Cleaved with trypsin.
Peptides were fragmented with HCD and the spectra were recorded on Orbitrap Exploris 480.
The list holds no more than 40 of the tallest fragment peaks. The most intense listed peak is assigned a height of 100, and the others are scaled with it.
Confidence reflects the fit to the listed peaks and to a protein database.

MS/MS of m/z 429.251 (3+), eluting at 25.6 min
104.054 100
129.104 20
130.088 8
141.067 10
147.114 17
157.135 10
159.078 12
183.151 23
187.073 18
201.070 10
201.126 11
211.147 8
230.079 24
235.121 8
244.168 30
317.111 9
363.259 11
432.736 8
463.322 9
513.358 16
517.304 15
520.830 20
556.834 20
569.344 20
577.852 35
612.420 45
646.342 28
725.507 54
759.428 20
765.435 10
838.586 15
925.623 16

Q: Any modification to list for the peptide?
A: Modifications to report: none.

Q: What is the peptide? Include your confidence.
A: {"MNDSLLVRLPK": "secure"}

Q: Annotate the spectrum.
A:
M immonium 104.054
y1-18 129.104
y1-17 130.088
y1 147.114
internal LP-28 183.151
internal SL 201.126
internal LP 211.147
internal ND 230.079
y2 244.168
internal NDS 317.111
y6^2 363.259
y8^2 463.322
y4 513.358
y9^2 520.830
y10-17^2 569.344
y10^2 577.852
y5 612.420
y6 725.507
y7 838.586
y8 925.623

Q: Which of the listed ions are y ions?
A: y1, y2, y4, y5, y6, y7, y8, y9 and y10.